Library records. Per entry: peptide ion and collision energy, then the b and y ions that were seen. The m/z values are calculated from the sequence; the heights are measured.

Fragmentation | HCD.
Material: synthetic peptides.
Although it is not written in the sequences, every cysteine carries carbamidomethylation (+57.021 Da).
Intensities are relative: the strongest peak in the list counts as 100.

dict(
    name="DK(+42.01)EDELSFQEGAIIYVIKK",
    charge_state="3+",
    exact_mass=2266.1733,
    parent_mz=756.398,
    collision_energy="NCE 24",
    ions=[(991.53, 100, "y17(2+)"), (927.01, 43, "y16(2+)"), (286.14, 32, "b2"), (748.43, 21, "y13(2+)"), (415.18, 15, "b3"), (804.97, 14, "y14(2+)"), (1004.65, 13, "y9"), (1133.69, 13, "y10"), (869.49, 9, "y15(2+)"), (704.91, 8, "y12(2+)"), (763.51, 8, "y6"), (772.34, 8, "b6"), (650.42, 6, "y5"), (876.59, 6, "y7"), (147.11, 3, "y1"), (659.25, 3, "b5"), (696.30, 3, "b12(2+)"), (275.21, 2, "y2"), (502.83, 2, "y9(2+)"), (660.78, 2, "b11(2+)"), (1261.75, 2, "y11")]
)

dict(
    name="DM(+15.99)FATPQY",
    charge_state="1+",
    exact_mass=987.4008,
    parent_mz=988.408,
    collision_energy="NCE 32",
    ions=[(407.19, 100, "y3"), (263.07, 43, "b2"), (410.14, 32, "b3"), (310.14, 15, "y2"), (481.18, 11, "b4"), (508.24, 11, "y4"), (582.22, 5, "b5")]
)

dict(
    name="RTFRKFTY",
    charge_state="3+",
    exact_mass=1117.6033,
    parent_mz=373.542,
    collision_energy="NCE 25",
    ions=[(469.27, 100, "b7(2+)"), (182.08, 80, "y1"), (418.75, 29, "b6(2+)"), (345.21, 21, "b5(2+)"), (283.13, 13, "y2"), (281.17, 6, "b4(2+)"), (258.16, 2, "b2"), (561.33, 2, "b4")]
)

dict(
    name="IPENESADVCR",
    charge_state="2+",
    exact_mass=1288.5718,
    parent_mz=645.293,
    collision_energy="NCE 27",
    ions=[(588.75, 100, "y10(2+)"), (707.31, 11, "y6"), (950.40, 11, "y8"), (1079.44, 11, "y9"), (434.22, 6, "y3"), (620.28, 5, "y5"), (1176.49, 5, "y10"), (211.14, 4, "b2"), (836.36, 4, "y7"), (340.19, 3, "b3"), (549.24, 3, "y4"), (583.27, 3, "b5"), (335.15, 2, "y2"), (856.37, 2, "b8"), (175.12, 1, "y1"), (454.23, 1, "b4")]
)

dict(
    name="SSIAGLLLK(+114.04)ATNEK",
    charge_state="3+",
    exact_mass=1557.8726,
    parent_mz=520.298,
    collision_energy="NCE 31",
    ions=[(804.42, 100, "y6"), (562.28, 97, "y5"), (917.51, 78, "y7"), (636.37, 65, "y11(2+)"), (515.80, 46, "y8(2+)"), (175.07, 44, "b2"), (459.26, 41, "y7(2+)"), (491.25, 40, "y4"), (1030.59, 37, "y8"), (600.85, 30, "y10(2+)"), (402.71, 29, "y6(2+)"), (692.91, 21, "y12(2+)"), (390.20, 20, "y3"), (288.16, 17, "b3"), (572.34, 15, "y9(2+)"), (147.11, 13, "y1"), (276.16, 9, "y2"), (529.30, 9, "b6"), (1200.69, 7, "y10"), (359.19, 6, "b4"), (642.38, 5, "b7"), (736.43, 5, "y13(2+)"), (1271.73, 3, "y11"), (416.21, 2, "b5"), (755.47, 2, "b8"), (1143.67, 2, "y9")]
)

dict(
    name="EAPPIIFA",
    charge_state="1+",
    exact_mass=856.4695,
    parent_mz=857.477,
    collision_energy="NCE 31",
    ions=[(657.40, 100, "y6"), (621.36, 16, "b6"), (560.34, 6, "y5"), (508.28, 5, "b5"), (395.19, 4, "b4"), (201.09, 3, "b2"), (237.12, 2, "y2"), (298.14, 2, "b3"), (768.43, 2, "b7")]
)

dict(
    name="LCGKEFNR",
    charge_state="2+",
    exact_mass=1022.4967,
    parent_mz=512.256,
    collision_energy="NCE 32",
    ions=[(455.71, 100, "y7(2+)"), (750.39, 81, "y6"), (175.12, 32, "y1"), (565.27, 24, "y4"), (274.12, 20, "b2"), (436.23, 16, "y3"), (910.42, 13, "y7"), (693.37, 10, "y5"), (375.70, 7, "y6(2+)"), (459.24, 7, "b4")]
)

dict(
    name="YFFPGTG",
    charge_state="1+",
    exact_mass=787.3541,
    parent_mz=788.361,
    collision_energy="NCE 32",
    ions=[(331.16, 100, "y4"), (311.14, 32, "b2"), (478.23, 24, "y5"), (177.09, 11, "y2"), (234.11, 7, "y3"), (458.21, 1, "b3")]
)